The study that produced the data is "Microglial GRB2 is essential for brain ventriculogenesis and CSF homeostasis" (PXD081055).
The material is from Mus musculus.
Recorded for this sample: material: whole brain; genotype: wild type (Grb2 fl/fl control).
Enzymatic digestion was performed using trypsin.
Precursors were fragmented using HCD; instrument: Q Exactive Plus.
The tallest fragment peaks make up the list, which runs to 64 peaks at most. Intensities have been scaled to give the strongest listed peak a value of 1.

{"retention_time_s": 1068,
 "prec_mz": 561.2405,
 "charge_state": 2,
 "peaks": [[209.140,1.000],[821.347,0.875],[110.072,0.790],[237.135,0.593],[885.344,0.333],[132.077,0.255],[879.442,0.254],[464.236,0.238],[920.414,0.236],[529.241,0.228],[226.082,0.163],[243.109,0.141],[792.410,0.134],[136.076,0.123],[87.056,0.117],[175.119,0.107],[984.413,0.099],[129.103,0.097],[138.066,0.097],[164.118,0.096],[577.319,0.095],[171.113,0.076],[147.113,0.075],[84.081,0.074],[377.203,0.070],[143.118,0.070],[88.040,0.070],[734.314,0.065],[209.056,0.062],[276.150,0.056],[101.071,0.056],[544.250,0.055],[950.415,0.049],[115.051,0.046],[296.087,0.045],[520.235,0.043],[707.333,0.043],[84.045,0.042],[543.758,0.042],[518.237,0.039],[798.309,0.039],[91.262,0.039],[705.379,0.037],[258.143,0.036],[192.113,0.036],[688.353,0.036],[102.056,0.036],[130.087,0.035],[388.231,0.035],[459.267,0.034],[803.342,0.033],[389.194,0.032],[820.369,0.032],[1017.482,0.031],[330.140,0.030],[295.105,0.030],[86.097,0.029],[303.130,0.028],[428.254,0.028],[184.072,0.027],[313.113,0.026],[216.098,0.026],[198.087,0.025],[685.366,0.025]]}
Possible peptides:
1. HVSSEEM[Oxidation]MR | tentative
2. HVSSEEMM[Oxidation]R | tentative
Measured neutral mass: 1120.466 Da
Ions assigned under the best match: imm. E-H2O at 84.045, imm. E at 102.056, imm. H at 110.072, y1 at 175.119, a2 at 209.140, b2 at 237.135, y3-CH4SO at 389.194, y4-CH4SO at 518.237, p-CH4SO²⁺ at 529.241, y6-CH4SO at 734.314, y6 at 798.309, y7-CH4SO at 821.347, y7 at 885.344, y8-CH4SO at 920.414, y8 at 984.413